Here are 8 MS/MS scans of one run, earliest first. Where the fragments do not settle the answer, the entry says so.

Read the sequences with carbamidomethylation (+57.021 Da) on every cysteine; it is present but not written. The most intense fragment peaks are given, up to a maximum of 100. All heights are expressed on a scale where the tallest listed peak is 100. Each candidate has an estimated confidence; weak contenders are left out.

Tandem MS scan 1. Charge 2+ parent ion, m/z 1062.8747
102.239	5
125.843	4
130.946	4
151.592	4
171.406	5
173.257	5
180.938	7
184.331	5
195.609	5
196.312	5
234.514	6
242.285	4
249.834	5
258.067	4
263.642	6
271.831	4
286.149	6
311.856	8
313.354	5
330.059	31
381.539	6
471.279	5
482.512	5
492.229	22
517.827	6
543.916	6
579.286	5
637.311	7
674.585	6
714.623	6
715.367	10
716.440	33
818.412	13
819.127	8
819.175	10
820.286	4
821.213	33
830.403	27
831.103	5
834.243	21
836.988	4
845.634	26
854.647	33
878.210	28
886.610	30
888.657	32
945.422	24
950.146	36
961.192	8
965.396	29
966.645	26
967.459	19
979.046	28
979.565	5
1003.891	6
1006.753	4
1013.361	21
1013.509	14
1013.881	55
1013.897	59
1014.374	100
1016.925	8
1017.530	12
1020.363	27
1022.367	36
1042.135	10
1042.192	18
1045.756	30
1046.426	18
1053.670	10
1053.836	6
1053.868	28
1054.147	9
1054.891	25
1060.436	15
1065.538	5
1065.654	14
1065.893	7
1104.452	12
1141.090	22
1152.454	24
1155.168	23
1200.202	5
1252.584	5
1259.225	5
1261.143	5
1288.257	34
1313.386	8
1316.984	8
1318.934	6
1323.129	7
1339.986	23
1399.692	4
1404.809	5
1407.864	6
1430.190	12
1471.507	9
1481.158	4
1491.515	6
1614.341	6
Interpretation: KQDS(+79.97)S(+79.97)DEDDDDDEAPKR
Estimated confidence: 90%
Also possible: n/a
Elemental formula: C75H119N23O45P2 | Source protein: Chromodomain-helicase-DNA-binding protein 2 (CHD2, O14647) | Order not fixed by the main ion series: K1-D6, E7-D8, D12-R17
Fragment annotation: 715.367: y6, 821.213: b6, 830.403: y7, 945.422: y8, 1013.881: precursor-H3PO4 2+, 1014.374: precursor-H3PO4 2+ 13C, 1053.868: precursor-H2O 2+, 1060.436: y9

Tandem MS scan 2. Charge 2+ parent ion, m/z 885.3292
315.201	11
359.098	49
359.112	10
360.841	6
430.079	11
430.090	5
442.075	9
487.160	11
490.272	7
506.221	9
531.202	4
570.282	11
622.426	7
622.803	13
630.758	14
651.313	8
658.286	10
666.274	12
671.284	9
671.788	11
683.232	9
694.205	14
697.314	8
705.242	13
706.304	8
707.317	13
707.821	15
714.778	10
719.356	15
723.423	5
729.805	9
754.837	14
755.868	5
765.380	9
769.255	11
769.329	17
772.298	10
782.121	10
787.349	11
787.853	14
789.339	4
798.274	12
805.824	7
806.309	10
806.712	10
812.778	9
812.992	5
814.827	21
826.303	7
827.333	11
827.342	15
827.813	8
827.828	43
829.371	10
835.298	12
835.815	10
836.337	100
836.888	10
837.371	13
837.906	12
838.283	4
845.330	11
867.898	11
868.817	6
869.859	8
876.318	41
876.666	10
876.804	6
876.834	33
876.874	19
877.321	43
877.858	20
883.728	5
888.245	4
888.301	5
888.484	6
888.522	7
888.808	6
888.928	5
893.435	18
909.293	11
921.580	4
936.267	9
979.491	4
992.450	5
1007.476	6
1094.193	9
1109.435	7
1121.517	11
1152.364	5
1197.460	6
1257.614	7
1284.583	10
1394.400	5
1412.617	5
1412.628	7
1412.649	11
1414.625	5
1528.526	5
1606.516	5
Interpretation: CTS(+79.97)PRSS(+79.97)DTEENVK
Estimated confidence: 45%
Also possible: CTS(+79.97)PRS(+79.97)SDTEENVK (prob. 25%); CT(+79.97)S(+79.97)PRSSDTEENVK (prob. 5%); another sequence or form (prob. 25%)
Fragment annotation under the best match: 671.284: y11 2+, 671.788: y11 2+ 13C, 719.356: y6, 769.255: b6, 836.337: precursor-H3PO4 2+, 838.283: b7-H3PO4, 876.318: precursor-H2O 2+, 876.804: precursor-NH3 2+, 936.267: b7, 1152.364: b9, 1606.516: b13-NH3

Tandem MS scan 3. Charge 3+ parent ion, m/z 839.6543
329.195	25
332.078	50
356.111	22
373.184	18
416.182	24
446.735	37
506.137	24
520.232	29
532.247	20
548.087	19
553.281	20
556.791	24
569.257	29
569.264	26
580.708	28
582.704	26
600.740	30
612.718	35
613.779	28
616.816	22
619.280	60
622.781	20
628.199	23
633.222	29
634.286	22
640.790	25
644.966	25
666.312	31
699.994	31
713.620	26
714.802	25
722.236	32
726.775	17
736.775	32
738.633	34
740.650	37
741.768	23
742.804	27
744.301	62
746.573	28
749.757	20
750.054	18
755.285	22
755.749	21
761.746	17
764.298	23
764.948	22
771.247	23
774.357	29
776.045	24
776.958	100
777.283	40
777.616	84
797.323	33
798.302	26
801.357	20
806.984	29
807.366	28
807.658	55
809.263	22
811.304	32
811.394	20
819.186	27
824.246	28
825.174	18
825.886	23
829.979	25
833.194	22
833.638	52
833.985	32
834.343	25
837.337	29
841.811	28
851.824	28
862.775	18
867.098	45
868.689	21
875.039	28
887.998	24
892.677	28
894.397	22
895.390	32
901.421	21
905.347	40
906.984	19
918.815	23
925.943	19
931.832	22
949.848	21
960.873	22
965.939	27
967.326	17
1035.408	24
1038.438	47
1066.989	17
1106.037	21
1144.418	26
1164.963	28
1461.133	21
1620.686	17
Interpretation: S(+79.97)TPESGDSDKES(+79.97)VGSSSTSNEGGR
Estimated confidence: 10%
Also possible: S(+79.97)TPESGDS(+79.97)DKESVGSSSTSNEGGR (prob. 10%); ST(+79.97)PESGDSDKES(+79.97)VGSSSTSNEGGR (prob. 10%); ST(+79.97)PESGDS(+79.97)DKESVGSSSTSNEGGR (prob. 10%); another sequence or form (prob. 60%)
Fragment annotation under the best match: 532.247: y5, 569.257: y12 2+, 619.280: y6, 806.984: precursor-H3PO4 3+, 807.366: y8, 833.638: precursor-H2O 3+, 833.985: precursor-NH3 3+, 894.397: y9, 949.848: b18 2+, 1038.438: y11

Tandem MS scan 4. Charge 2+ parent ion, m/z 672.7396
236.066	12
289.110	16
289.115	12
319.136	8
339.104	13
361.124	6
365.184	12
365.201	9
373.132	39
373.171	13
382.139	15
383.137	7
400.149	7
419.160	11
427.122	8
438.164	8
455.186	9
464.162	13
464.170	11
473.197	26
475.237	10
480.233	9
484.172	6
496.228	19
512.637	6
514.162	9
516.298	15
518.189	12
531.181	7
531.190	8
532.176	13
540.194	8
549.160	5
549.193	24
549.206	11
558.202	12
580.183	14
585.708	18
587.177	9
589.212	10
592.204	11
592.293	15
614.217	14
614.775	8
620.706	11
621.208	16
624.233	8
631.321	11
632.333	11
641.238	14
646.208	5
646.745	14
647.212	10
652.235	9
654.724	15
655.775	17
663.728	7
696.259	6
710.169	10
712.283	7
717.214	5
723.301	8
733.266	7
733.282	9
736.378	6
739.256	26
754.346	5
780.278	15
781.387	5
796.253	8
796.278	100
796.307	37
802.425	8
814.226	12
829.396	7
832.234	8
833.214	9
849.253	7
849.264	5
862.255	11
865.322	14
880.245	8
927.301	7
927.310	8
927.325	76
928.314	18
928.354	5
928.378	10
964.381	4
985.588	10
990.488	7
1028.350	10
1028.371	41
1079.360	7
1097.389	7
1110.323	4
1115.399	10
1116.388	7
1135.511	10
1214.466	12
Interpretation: DNSTMGY(+79.97)MM(+15.99)AK
Estimated confidence: 90%
Also possible: DNSTMGY(+79.97)M(+15.99)MAK (prob. 10%)
Elemental formula: C50H82N13O22PS3 | Order not fixed by the main ion series: D1-N2, M9-K11
Fragment annotation under the best match: 289.115: a3, 365.184: y3, 400.149: b4-H2O, 464.162: y7 2+, 496.228: y4, 531.190: b5-H2O, 532.176: b5-NH3, 549.193: b5, 558.202: y9 2+, 663.728: precursor-H2O 2+, 739.256: y5, 796.278: y6, 832.234: b7-NH3, 849.253: b7, 927.310: y7, 1028.371: y8, 1097.389: y9-H2O, 1115.399: y9

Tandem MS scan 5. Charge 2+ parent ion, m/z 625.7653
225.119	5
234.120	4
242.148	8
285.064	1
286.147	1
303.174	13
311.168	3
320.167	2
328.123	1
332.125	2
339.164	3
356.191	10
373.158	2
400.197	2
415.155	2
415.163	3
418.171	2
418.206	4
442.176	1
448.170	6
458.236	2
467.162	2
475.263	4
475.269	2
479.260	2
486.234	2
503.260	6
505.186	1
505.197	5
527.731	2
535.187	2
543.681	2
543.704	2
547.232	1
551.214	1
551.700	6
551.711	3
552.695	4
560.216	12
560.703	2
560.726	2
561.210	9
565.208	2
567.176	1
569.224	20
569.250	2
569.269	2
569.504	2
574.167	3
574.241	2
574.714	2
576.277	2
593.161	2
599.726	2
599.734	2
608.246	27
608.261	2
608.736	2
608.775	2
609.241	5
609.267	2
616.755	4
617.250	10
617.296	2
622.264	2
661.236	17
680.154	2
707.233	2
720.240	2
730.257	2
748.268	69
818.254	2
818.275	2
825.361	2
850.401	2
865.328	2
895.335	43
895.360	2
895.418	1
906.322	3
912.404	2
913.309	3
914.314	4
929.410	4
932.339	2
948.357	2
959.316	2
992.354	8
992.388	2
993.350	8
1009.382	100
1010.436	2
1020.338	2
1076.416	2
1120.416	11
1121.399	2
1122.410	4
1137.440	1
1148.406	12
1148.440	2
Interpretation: LQNFSY(+79.97)DQR
Estimated confidence: 99%
Also possible: n/a
Elemental formula: C51H76N15O20P | Source protein: RNA-binding protein 12 (RBM12, Q9NTZ6) | Order not fixed by the main ion series: none
Fragment annotation: 242.148: b2, 286.147: y2-NH3, 303.174: y2, 339.164: b3-NH3, 356.191: b3, 400.197: y3-H2O, 418.206: y3, 448.170: y6 2+, 475.269: a4, 486.234: b4-NH3, 503.260: b4, 505.197: y7 2+, 560.216: y8-H2O 2+, 560.703: y8-NH3 2+, 569.224: y8 2+, 616.755: precursor-H2O 2+, 617.250: precursor-NH3 2+, 661.236: y4, 730.257: y5-H2O, 748.268: y5, 895.335: y6, 948.357: b7, 992.354: y7-NH3, 993.350: y7-NH3 13C, 1009.382: y7, 1076.416: b8, 1120.416: y8-NH3, 1137.440: y8

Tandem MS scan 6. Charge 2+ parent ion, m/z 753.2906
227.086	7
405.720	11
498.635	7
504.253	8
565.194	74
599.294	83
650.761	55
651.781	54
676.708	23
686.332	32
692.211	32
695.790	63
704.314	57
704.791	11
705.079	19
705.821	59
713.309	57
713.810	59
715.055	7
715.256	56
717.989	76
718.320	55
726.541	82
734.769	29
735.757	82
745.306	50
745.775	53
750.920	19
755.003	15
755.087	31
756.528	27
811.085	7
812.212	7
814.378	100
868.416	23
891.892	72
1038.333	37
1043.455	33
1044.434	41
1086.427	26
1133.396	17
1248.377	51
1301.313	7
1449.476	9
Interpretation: S(+79.97)HSANDSEEFFR
Estimated confidence: 65%
Also possible: SHS(+79.97)ANDSEEFFR (prob. 25%)
Source protein: Uncharacterized protein KIAA0930 (KIAA0930, Q6ICG6)
Fragment annotation under the best match: 692.211: b6, 704.314: precursor-H3PO4 2+, 814.378: y6, 1043.455: y8, 1086.427: b10-H3PO4

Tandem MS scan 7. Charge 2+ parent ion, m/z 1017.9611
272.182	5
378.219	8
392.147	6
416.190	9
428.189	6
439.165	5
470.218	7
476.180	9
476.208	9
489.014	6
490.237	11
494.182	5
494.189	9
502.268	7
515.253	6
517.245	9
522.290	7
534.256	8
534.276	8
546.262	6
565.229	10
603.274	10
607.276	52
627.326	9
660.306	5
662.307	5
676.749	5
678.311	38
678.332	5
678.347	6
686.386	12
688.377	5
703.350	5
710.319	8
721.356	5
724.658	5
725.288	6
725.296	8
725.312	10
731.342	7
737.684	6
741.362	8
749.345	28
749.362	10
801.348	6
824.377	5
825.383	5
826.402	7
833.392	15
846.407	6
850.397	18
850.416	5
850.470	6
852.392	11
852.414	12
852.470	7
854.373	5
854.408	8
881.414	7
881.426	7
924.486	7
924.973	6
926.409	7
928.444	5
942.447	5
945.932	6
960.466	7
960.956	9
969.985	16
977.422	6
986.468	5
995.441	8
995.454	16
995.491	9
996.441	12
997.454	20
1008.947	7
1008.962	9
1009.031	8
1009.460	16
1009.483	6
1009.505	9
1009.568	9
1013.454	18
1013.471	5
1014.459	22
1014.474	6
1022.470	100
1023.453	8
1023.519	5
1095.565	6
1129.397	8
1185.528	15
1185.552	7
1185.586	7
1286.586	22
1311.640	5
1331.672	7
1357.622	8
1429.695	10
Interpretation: GSEGYLAATYPTVGQTS(+79.97)PR
Estimated confidence: 95%
Also possible: GSEGYLAATYPTVGQT(+79.97)SPR (prob. 5%)
Elemental formula: C85H132N23O33P | Source protein: Neurofibromin (NF1, P21359) | Order not fixed by the main ion series: G1-S2, G4-Y5, P11-T12, G14-T16, S17-R19
Fragment annotation under the best match: 439.165: y3, 476.180: b5-H2O, 494.189: b5, 607.276: b6, 627.326: y6-H3PO4, 660.306: b7-H2O, 678.311: b7, 721.356: a8, 725.296: y6, 731.342: b8-H2O, 749.345: b8, 824.377: y7, 825.383: y7 13C, 850.397: b9, 881.414: y16 2+, 924.486: y9-H3PO4, 945.932: y17 2+, 995.441: b10-H2O, 1008.962: precursor-H2O 2+, 1009.460: precursor-NH3 2+, 1013.454: b10, 1014.459: b10 13C, 1022.470: y9, 1185.528: y10, 1286.586: y11, 1357.622: y12

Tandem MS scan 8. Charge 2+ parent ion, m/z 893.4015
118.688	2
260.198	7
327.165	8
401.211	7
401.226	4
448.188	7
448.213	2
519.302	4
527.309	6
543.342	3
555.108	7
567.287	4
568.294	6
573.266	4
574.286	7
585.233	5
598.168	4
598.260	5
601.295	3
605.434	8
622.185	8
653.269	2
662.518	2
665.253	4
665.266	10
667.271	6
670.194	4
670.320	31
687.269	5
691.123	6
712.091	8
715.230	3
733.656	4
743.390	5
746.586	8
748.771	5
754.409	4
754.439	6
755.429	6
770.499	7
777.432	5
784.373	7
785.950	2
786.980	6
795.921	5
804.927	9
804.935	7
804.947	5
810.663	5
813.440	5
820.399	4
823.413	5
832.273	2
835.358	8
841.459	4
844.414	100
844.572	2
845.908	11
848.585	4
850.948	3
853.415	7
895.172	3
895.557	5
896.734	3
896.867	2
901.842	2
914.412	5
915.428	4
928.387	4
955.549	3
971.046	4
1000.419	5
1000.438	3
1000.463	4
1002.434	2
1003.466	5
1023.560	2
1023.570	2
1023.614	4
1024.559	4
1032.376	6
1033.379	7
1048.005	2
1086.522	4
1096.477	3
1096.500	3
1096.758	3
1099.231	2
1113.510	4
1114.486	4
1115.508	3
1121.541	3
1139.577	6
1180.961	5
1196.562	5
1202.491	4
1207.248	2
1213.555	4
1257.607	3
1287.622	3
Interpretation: ARGEIGGLSLS(+79.97)PS(+79.97)PER
Estimated confidence: 90%
Also possible: n/a
Elemental formula: C68H118N22O30P2 | Source protein: Scavenger receptor class F member 2 (SCARF2, Q96GP6) | Order not fixed by the main ion series: A1-G6, G7-L8, P12-S13, P14-R16
Fragment annotation: 401.211: y3, 567.287: b6-NH3, 601.295: b12-NH3 2+, 665.266: y5, 754.409: b8, 832.273: y6, 841.459: b9, 844.414: precursor-H3PO4 2+, 1023.560: b11-H3PO4, 1032.376: y8, 1033.379: y8 13C, 1121.541: b11, 1202.491: y10, 1287.622: b13-H3PO4

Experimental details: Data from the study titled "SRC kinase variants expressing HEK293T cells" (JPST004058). The sample originates from Homo sapiens. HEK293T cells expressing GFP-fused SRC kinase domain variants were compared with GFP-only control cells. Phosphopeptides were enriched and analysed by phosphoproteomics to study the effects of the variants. Conditions of this sample: strain: HEK293T; material: cell lysate; extract: TiO2 phosphopeptide enrichment. For digestion, trypsin was used.